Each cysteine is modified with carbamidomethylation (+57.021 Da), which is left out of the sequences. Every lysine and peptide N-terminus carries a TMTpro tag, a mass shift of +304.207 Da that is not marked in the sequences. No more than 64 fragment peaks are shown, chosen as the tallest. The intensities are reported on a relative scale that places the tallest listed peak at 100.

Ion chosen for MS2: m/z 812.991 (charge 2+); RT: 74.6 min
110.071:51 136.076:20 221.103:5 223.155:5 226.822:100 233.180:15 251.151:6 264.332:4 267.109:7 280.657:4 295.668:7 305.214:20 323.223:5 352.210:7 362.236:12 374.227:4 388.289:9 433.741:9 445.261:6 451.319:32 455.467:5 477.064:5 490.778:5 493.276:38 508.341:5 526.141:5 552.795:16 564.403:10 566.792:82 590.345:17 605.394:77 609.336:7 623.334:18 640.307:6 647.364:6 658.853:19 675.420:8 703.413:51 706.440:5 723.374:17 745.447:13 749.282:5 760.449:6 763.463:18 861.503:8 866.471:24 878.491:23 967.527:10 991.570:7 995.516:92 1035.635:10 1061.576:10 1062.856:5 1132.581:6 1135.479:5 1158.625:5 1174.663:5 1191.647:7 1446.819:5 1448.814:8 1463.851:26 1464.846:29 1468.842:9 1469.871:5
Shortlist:
1) GIDGLTAQ(deam)LK [85%]
2) anything else [15%]
Theoretical neutral mass: 1623.9693 Da; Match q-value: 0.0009; Measured neutral mass: 1623.967 Da
Fragment annotation: intact tag (305.21), b1 (362.24), y1 (451.32), y2 (564.40), b3 (590.35), b4 (647.36), b5 (760.45), b6 (861.50), y7 (1035.64), b8 (1061.58), b9 (1174.66)

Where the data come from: Proteolysis: trypsin. Instrument: Orbitrap Fusion Lumos.